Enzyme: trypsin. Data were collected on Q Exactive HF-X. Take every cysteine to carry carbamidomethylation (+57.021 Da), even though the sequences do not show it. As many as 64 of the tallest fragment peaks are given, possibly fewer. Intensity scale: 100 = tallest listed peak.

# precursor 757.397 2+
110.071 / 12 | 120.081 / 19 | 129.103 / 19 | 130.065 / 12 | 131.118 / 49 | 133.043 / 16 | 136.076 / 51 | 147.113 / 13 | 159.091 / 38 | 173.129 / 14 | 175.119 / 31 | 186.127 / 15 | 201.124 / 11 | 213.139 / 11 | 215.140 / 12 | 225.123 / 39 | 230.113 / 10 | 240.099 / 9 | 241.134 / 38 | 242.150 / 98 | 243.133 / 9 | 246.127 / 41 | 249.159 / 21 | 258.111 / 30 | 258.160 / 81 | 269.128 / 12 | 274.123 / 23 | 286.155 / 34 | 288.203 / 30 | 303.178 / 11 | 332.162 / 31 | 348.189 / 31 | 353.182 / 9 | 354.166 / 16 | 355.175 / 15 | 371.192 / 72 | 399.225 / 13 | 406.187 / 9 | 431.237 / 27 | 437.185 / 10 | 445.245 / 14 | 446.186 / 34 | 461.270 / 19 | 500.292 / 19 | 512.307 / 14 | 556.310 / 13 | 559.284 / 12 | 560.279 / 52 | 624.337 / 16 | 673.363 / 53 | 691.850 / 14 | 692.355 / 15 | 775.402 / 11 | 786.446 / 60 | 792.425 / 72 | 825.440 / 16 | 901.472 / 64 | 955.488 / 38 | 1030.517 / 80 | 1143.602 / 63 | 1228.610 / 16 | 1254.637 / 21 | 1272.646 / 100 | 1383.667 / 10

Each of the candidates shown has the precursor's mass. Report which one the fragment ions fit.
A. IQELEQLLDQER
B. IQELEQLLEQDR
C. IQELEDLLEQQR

Answer: C (IQELEDLLEQQR). Matched b and y ion counts: 7 for A, 7 for B and 12 for C.

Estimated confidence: very strong
Peak annotations: 175.119 y1, 215.140 int(EL-CO), 225.123 b2-NH3, 230.113 int(QE-CO), 240.099 int(QE-H2O), 242.150 b2, 243.133 int(EL), 258.111 int(QE), 303.178 y2, 353.182 b3-H2O, 354.166 b3-NH3, 371.192 b3, 431.237 y3, 560.279 y4, 673.363 y5, 691.850 y11-H2O²⁺, 692.355 y11-H2O²⁺ isotope, 786.446 y6, 901.472 y7, 1030.517 y8, 1143.602 y9, 1254.637 y10-H2O, 1272.646 y10, 1383.667 y11-NH3
Looks chimeric with: WVCIYPAYINSK (2+), giving 147.113 y1, 286.155 b2, 348.189 y3, 446.186 b3, 461.270 y4, 624.337 y5, 792.425 y7, 955.488 y8, 1228.610 y10